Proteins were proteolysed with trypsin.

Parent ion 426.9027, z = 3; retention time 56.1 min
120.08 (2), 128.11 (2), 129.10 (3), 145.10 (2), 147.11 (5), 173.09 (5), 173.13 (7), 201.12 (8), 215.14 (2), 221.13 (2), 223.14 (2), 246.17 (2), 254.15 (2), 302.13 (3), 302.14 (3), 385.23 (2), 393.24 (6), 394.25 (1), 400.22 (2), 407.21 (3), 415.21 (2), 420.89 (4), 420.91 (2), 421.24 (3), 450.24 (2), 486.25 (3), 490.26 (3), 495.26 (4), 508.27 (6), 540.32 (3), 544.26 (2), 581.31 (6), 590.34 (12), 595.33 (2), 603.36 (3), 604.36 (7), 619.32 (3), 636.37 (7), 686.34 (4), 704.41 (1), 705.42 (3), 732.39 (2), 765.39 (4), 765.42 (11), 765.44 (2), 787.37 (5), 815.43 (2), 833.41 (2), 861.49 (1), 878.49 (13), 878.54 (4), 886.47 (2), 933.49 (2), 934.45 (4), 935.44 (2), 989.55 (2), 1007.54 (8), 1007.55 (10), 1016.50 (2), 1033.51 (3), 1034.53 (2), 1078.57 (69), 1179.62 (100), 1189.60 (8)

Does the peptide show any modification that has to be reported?
No reportable modification.

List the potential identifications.
VTAELEKDFVK
Posterior probability: 0.99

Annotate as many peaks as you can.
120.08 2 imm. F
128.11 2 unknown
129.10 3 y1-H2O
145.10 2 unknown
147.11 5 y1
173.09 5 TA internal
173.13 7 a2
201.12 8 b2
215.14 2 unknown
221.13 2 unknown
223.14 2 unknown
246.17 2 unknown
254.15 2 b3-H2O
302.13 3 unknown
302.14 3 unknown
385.23 2 unknown
393.24 6 y3
394.25 1 unknown
400.22 2 unknown
407.21 3 unknown
415.21 2 unknown
420.89 4 precursor-H2O(3+)
420.91 2 unknown
421.24 3 precursor-NH3(3+)
450.24 2 unknown
486.25 3 LEKD internal
490.26 3 y4-H2O
495.26 4 y8-H2O(2+)
508.27 6 y4
540.32 3 unknown
544.26 2 unknown
581.31 6 y10-H2O(2+)
590.34 12 unknown
595.33 2 unknown
603.36 3 unknown
604.36 7 unknown
619.32 3 unknown
636.37 7 y5
686.34 4 unknown
704.41 1 unknown
705.42 3 unknown
732.39 2 unknown
765.39 4 unknown
765.42 11 y6
765.44 2 unknown
787.37 5 unknown
815.43 2 unknown
833.41 2 unknown
861.49 1 y7-NH3
878.49 13 y7
878.54 4 unknown
886.47 2 b8
933.49 2 unknown
934.45 4 unknown
935.44 2 unknown
989.55 2 y8-H2O
1007.54 8 y8
1007.55 10 unknown
1016.50 2 b9-NH3
1033.51 3 b9
1034.53 2 unknown
1078.57 69 y9
1179.62 100 y10
1189.60 8 unknown

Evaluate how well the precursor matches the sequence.
Expected m/z 426.9028; deviation -0.3 ppm.

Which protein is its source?
CUB domain-containing protein (D915_006522, A0A4E0R7B9), residues 184 to 194.